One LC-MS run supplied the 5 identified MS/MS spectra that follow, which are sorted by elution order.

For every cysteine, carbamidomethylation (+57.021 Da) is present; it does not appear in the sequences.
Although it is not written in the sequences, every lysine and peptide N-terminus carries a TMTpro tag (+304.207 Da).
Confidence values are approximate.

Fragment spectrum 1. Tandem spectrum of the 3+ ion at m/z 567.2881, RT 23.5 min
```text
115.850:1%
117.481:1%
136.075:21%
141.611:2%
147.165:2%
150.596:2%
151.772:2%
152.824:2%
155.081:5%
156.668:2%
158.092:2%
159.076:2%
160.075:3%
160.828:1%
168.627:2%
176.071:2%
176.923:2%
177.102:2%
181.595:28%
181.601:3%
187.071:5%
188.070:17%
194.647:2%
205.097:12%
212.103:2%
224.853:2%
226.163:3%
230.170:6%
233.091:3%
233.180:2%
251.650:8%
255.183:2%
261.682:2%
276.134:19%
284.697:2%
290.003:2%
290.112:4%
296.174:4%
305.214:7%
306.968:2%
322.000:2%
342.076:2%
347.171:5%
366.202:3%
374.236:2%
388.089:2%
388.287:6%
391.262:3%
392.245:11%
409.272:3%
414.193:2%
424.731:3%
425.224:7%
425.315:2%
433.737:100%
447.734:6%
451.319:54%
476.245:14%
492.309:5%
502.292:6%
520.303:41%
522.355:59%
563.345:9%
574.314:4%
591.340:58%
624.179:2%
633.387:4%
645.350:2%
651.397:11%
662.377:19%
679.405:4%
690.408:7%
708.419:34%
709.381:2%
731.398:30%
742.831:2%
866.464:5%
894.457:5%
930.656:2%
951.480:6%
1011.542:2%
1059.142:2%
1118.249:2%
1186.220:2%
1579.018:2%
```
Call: SQAAS[Phospho]YGEAK (prob. 99%)
Molecular formula: C58[13C]14H117N14[15N]4O26P
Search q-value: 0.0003
Organism: Mus musculus
Fragment annotation: 136.075 Imm-Y | 159.076 internal GE-CO | 187.071 internal GE | 226.163 y1 2+ | 261.682 y2 2+ | 305.214 tag ion | 388.089 internal S[Phospho]YG | 392.245 b1 | 451.319 y1 | 492.309 a2 | 502.292 b2-H2O | 520.303 b2 | 522.355 y2 | 563.345 a3 | 574.314 b3-NH3 | 591.340 b3 | 633.387 y3-H2O | 645.350 b4-NH3 | 651.397 y3 | 662.377 b4 | 690.408 y4-H2O | 708.419 y4 | 731.398 b5-H3PO4 | 894.457 b6-H3PO4 | 951.480 b7-H3PO4 | 1011.542 y7-H3PO4

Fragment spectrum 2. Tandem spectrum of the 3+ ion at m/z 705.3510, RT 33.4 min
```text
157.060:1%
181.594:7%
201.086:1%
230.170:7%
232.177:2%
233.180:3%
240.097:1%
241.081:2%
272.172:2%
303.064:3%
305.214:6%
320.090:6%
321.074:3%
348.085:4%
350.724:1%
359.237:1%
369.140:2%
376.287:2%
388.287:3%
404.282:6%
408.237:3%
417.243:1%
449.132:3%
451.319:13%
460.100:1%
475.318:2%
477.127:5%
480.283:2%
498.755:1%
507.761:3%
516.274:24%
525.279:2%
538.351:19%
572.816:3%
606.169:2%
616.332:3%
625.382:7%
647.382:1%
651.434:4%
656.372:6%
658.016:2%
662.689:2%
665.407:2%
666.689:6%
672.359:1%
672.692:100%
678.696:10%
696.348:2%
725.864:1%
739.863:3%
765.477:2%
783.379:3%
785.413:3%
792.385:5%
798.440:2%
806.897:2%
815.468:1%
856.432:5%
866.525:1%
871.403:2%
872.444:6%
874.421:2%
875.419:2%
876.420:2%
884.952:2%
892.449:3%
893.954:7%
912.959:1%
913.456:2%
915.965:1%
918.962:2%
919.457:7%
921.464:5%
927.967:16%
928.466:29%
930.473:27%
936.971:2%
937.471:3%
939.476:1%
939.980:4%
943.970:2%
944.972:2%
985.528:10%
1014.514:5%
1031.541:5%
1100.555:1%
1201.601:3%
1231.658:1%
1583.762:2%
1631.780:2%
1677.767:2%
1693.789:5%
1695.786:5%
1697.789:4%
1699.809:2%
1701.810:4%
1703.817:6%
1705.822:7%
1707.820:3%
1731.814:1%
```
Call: VAS[Phospho]RDTDLSCSSK (prob. 99%)
Molecular formula: C71[13C]14H147N20[15N]4O33PS
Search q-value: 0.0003
Organism: Mus musculus
Fragment annotation: 305.214 tag ion | 350.724 b4-H3PO4 2+ | 376.287 a1 | 404.282 b1 | 408.237 b5-H3PO4 2+ | 451.319 y1 | 475.318 b2 | 516.274 b7-H3PO4 2+ | 538.351 y2 | 572.816 b8-H3PO4 2+ | 616.332 b9-H3PO4 2+ | 625.382 y3 | 672.692 p-H3PO4 3+ | 696.348 b10-H3PO4 2+ | 739.863 b11-H3PO4 2+ | 783.379 b12-H3PO4 2+ | 785.413 y4 | 806.897 y12-H3PO4 2+ | 815.468 b5-H3PO4 | 872.444 y5 | 985.528 y6 | 1031.541 b7-H3PO4 | 1100.555 y7 | 1201.601 y8 | 1231.658 b9-H3PO4

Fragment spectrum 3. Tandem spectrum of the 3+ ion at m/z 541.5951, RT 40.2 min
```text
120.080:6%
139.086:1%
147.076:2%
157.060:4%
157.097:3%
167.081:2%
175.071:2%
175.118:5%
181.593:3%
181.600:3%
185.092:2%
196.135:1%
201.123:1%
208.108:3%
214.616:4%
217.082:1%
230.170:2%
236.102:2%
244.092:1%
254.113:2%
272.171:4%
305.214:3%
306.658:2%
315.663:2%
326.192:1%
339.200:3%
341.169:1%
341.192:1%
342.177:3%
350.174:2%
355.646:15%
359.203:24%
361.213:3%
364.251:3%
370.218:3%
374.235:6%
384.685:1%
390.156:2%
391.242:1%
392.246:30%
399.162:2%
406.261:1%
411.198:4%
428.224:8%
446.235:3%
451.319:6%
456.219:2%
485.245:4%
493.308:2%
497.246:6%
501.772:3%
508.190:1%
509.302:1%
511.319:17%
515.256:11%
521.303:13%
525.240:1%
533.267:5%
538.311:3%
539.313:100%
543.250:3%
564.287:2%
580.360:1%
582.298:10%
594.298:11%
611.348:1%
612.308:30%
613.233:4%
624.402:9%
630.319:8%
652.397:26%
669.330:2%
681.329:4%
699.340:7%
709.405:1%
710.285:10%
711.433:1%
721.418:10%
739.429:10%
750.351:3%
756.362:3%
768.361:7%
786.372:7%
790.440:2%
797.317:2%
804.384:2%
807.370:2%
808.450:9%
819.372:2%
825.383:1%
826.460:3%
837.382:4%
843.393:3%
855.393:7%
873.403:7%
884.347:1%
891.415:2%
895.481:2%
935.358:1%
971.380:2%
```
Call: SFISSSPSS[Phospho]PSR (prob. 90%); alternatively SFISSSPS[Phospho]SPSR (prob. 10%)
Molecular formula: C60[13C]7H109N16[15N]2O26P
Organism: Mus musculus
Fragment annotation, taking the likeliest candidate: 120.080 Imm-F | 147.076 internal SS-CO | 157.060 internal SS-H2O | 157.097 internal SP-CO | 167.081 internal SP-H2O | 175.071 internal SS | 175.118 y1 | 185.092 internal SP | 201.123 internal IS | 214.616 y4-H3PO4 2+ | 305.214 tag ion | 306.658 y6-H3PO4 2+ | 341.192 y3-H2O | 342.177 y3-NH3 | 350.174 y7-H3PO4 2+ | 355.646 y6 2+ | 359.203 y3 | 364.251 a1 | 390.156 y7-H2O 2+ | 392.246 b1 | 399.162 y7 2+ | 428.224 y4-H3PO4 | 508.190 y4-H2O | 511.319 a2 | 515.256 y5-H3PO4 | 521.303 b2-H2O | 539.313 b2 | 612.308 y6-H3PO4 | 613.233 y5 | 624.402 a3 | 652.397 b3 | 699.340 y7-H3PO4 | 710.285 y6 | 711.433 a4 | 721.418 b4-H2O | 739.429 b4 | 786.372 y8-H3PO4 | 797.317 y7 | 808.450 b5-H2O | 826.460 b5 | 873.403 y9-H3PO4 | 884.347 y8 | 895.481 b6-H2O | 971.380 y9

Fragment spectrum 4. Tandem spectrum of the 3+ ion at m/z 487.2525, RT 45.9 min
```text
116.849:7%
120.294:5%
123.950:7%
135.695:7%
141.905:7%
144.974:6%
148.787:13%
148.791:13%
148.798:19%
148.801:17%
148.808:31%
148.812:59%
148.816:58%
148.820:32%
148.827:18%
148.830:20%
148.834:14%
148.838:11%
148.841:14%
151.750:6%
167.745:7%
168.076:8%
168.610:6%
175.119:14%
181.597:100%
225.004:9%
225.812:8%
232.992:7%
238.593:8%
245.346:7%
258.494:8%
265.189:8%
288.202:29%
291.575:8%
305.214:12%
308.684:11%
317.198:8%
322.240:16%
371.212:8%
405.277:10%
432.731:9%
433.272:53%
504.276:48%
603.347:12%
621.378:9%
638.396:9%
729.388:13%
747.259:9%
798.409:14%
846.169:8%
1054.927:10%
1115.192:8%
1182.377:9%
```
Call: QLSS[Phospho]GVSEIR (prob. 90%); alternatively QLS[Phospho]SGVSEIR (prob. 10%)
Molecular formula: C52[13C]7H104N15[15N]2O23P
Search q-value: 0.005
Organism: Mus musculus
Fragment annotation, taking the likeliest candidate: 175.119 y1 | 288.202 y2 | 305.214 tag ion | 405.277 a1 | 433.272 b1 | 504.276 y4 | 603.347 y5 | 729.388 y7-H3PO4

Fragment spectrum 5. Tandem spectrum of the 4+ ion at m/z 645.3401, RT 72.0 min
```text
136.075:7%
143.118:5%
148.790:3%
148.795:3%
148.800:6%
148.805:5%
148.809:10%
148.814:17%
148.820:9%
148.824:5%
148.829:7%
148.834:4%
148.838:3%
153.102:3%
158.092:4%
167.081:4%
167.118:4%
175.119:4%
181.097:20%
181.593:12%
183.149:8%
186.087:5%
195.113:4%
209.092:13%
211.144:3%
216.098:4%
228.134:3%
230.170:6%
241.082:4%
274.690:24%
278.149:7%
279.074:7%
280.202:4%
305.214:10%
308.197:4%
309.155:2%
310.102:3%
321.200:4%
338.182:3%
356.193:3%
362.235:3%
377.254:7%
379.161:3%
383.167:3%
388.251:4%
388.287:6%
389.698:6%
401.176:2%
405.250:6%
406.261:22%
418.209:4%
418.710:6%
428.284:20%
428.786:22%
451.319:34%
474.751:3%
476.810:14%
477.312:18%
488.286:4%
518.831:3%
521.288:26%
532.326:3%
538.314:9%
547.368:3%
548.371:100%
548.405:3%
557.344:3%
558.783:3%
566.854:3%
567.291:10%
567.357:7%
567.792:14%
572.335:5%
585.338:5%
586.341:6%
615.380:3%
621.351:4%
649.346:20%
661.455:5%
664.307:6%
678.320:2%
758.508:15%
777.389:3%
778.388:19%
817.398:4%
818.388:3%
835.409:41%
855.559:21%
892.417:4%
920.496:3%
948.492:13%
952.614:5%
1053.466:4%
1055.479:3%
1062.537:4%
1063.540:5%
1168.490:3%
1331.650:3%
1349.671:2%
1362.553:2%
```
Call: TDQEGLNASQPT[Phospho]PPPLPK (prob. 90%); alternatively TDQEGLNAS[Phospho]QPTPPPLPK (prob. 10%)
Molecular formula: C98[13C]14H183N24[15N]4O38P
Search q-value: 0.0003
Organism: Mus musculus
Fragment annotation, taking the likeliest candidate: 158.092 internal NA-CO | 167.118 internal PP-CO | 183.149 internal PL-CO | 186.087 internal NA | 195.113 internal PP | 211.144 internal PL | 216.098 internal SQ | 228.134 internal LN | 274.690 y2 2+ | 279.074 internal PT[Phospho] | 305.214 tag ion | 308.197 internal PPL | 356.193 internal GLNA | 401.176 internal NASQ | 405.250 internal PPPL | 406.261 b1 | 428.284 y5 2+ | 428.786 y5 2+ M+1 | 451.319 y1 | 476.810 y6 2+ | 521.288 b2 | 548.371 y2 | 566.854 y8-H3PO4 2+ | 621.351 a3 | 649.346 b3 | 661.455 y3 | 758.508 y4 | 778.388 b4 | 817.398 b5-H2O | 818.388 b5-NH3 | 835.409 b5 | 855.559 y5 | 920.496 a6 | 948.492 b6 | 952.614 y6 | 1062.537 b7 | 1063.540 b7 M+1

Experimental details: The sample under study is from Mus musculus. The study asks which genetic factors drive protein phosphorylation across genetically diverse mice. Heart, kidney and liver from one male and one female mouse of each of 58 Collaborative Cross strains were profiled for proteins, phosphopeptides and transcripts. Phosphorylation QTL were mapped and mediation analysis identified kinases and other regulators. Each run is a TMT multiplex of many mice. Sample conditions: strain: Collaborative Cross strains (mixed in multiplex); material: heart; treatment: fasted 6 hours; extract: Fe-NTA phosphopeptide enrichment; multiplexed samples: male and female mice of 58 Collaborative Cross strains plus pooled reference. The protease here was trypsin. The experiment used HCD for fragmentation.